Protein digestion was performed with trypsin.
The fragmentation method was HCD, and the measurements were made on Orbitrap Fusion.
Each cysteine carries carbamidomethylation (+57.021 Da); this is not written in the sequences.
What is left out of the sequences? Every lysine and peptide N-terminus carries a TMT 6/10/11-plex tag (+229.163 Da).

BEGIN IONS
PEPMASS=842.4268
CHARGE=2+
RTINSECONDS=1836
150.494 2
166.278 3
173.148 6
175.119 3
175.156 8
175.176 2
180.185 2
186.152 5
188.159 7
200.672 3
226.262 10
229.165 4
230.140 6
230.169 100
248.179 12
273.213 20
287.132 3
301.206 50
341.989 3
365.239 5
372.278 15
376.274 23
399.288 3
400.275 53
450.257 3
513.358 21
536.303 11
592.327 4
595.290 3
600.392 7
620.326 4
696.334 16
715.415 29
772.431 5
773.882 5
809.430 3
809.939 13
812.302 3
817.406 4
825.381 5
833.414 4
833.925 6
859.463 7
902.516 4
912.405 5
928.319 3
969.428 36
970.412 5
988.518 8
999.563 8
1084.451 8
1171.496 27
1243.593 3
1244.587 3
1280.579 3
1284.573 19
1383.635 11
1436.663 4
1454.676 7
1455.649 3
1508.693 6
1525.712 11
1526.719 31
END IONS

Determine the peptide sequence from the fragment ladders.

With m/z 842.4268 and charge 2+, the precursor has a neutral mass of 1682.839 Da.

y ladder, read from the C-terminal end, beginning with water plus a proton (19.018):
y1 376.274: +357.256 = K(+229.16)
y2 536.303: +160.029 = C(+57.02)
y3 696.334: +160.031 = C(+57.02)
y4 825.381: +129.047 = E
y5 912.405: +87.024 = S
y6 969.428: +57.023 = G
y7 1084.451: +115.023 = D
y8 1171.496: +87.045 = S
y9 1284.573: +113.077 = L/I
y10 1383.635: +99.062 = V
Difference between MH+ and the last y ion: 300.21 = A with the terminal +229.16

For the b series, read from the N-terminus and start from a proton (1.007):
b1 301.206: +300.199 = A with the terminal +229.16
b2 400.275: +99.069 = V
b3 513.358: +113.083 = L/I
b4 600.392: +87.034 = S
b5 715.415: +115.023 = D
b6 772.431: +57.016 = G
b7 859.463: +87.032 = S
b8 988.518: +129.055 = E
The gap from the last b ion to the whole peptide (MH+, less water) is 677.32, which corresponds to an open gap

The spectrum is assigned to AVLSDGSECCK, calculated mass 1682.837 Da. The ladders do not distinguish L from I.

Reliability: high, 99%
Peak annotations:
  230.169 cleaved tag
  273.213 a1
  301.206 b1
  372.278 a2
  376.274 y1
  400.275 b2
  513.358 b3
  536.303 y2
  600.392 b4
  696.334 y3
  715.415 b5
  772.431 b6
  825.381 y4
  833.414 precursor-H2O++
  859.463 b7
  912.405 y5
  969.428 y6
  988.518 b8
  1084.451 y7
  1171.496 y8
  1284.573 y9
  1383.635 y10